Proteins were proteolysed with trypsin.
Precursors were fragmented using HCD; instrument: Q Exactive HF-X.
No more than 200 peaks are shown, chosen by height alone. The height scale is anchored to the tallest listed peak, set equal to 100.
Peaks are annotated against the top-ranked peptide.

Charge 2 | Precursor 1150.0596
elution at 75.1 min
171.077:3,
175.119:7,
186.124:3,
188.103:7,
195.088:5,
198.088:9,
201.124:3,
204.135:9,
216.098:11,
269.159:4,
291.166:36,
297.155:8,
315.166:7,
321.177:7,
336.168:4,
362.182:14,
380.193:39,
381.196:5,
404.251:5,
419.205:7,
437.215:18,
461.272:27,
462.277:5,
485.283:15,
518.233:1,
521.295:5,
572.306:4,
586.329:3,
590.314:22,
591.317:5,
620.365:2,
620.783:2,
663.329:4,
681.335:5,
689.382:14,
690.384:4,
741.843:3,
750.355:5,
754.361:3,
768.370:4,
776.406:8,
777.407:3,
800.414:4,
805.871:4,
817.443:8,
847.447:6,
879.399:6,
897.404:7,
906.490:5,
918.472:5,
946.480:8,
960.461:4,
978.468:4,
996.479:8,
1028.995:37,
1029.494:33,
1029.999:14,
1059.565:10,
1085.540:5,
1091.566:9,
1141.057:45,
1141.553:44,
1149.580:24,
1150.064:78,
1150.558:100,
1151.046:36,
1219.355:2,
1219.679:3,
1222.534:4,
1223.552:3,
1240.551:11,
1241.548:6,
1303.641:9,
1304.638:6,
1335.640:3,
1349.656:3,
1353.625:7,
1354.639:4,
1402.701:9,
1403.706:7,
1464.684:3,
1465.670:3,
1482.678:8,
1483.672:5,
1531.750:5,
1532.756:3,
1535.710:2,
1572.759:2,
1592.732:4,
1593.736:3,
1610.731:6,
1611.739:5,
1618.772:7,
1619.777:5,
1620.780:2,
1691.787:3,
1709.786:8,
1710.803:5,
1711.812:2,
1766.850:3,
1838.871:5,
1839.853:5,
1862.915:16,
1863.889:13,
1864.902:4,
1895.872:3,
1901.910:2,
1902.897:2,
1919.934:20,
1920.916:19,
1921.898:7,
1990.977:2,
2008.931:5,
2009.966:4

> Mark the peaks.
204.135 y_2+ +GK, 291.166 y_3+ +S, 404.251 y_4+ +I, 461.272 y_5+ +G, 590.314 y_6+ +E, 689.382 y_7+ +V, 817.443 y_8+ +Q, 946.480 y_9+ +E, 1059.565 y_10+ +L, 1303.641 y_12+ +ED, 1402.701 y_13+ +V, 1531.750 y_14+ +E, 1618.772 y_15+ +S, 1862.915 y_17+ +PF, 1919.934 y_18+ +G, 960.461 y_18++, 1028.995 y_19++ +H, 1085.540 y_20++ +L, 380.193 b_3+ +ELH, 437.215 b_4+ +G, 681.335 b_6+ +PF, 768.370 b_7+ +S, 897.404 b_8+ +E, 996.479 b_9+ +V, 1240.551 b_11+ +ED, 620.783 b_11++, 1353.625 b_12+ +L, 1482.678 b_13+ +E, 741.843 b_13++, 1610.731 b_14+ +Q, 805.871 b_14++, 1709.786 b_15+ +V, 1895.872 b_17+ +EG, 2008.931 b_18+ +I, 186.124 y_2-H2O+, 572.306 y_6-H2O+, 800.414 y_8-NH3+, 1901.910 y_18-H2O+, 362.182 b_3-H2O+, 419.205 b_4-H2O+, 663.329 b_6-H2O+, 750.355 b_7-H2O+, 879.399 b_8-H2O+, 978.468 b_9-H2O+, 1222.534 b_11-H2O+, 1335.640 b_12-H2O+, 1464.684 b_13-H2O+, 1592.732 b_14-H2O+, 1691.787 b_15-H2O+, 1141.057 p-H2O++, 1150.064 p++, 195.088 int. HG, 201.124 int. IS, 315.166 int. GISG, 381.196 b_3+ M+1, 462.277 y_5+ M+1, 591.317 y_6+ M+1, 690.384 y_7+ M+1, 1029.494 y_19++ M+1, 1029.999 y_19++ M+2, 1141.553 p-H2O++ M+1, 1150.558 p++ M+1, 1241.548 b_11+ M+1, 1304.638 y_12+ M+1, 1354.639 b_12+ M+1, 1403.706 y_13+ M+1, 1483.672 b_13+ M+1, 1532.756 y_14+ M+1, 1593.736 b_14-H2O+ M+1, 1611.739 b_14+ M+1, 1619.777 y_15+ M+1, 1620.780 y_15+ M+2, 1710.803 b_15+ M+1, 1711.812 b_15+ M+2, 1902.897 y_18-H2O+ M+1

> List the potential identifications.
1. ELHGPFSEVEDLEQVEGISGK (confidence 0.99)

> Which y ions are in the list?
y2, y3, y4, y5, y6, y7, y8, y9, y10, y12, y13, y14, y15, y17, y18, y19 and y20.